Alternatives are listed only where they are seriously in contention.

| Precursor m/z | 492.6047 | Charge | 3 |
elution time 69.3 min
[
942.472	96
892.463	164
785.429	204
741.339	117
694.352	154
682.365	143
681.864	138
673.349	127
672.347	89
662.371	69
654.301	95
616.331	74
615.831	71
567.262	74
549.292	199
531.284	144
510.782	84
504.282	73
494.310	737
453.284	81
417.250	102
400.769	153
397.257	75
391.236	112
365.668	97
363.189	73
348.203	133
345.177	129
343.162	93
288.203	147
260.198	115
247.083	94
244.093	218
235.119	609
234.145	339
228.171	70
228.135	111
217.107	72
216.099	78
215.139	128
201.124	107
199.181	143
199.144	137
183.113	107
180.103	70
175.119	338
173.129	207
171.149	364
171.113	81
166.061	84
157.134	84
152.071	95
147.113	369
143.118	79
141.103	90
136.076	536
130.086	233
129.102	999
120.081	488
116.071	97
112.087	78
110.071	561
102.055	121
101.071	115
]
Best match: INEVKTEISVESK (confidence 0.99)
Modified residues: none
Molecular formula: C63H110N16O24
Error: +3.0 ppm
Bonds covered: 9 of 12
Protein match: Twinfilin-2 (TWF2, Q6IBS0)
Position in protein: 159-171
Measured neutral mass: 1474.792 Da
Residues whose order the peaks leave open: E3-V4, T6-E7, S9-V10
Assignments: y1 147.113, y2 234.145, y3 363.189, y5 549.292, y6 662.371, y8 892.463, y9++ 510.782, y12++ 681.864, b2 228.135, y1-H2O 129.102, y1-NH3 130.086, y3-H2O 345.177, y11-H2O++ 615.831, y11-NH3++ 616.331, y12-NH3++ 673.349, int(NEV) 343.162, imm E 102.055, y12++ iso1 682.365

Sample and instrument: Species: Homo sapiens. The sample: strain: primary erythroid progenitor (CFU-E) cells; material: whole cell lysate; clinical group: healthy donor; treatment: unstimulated, growth factor deprived; method: label-free LC-MS/MS, Q Exactive. The protein sample was treated with trypsin for digestion. Fragmentation mode: HCD.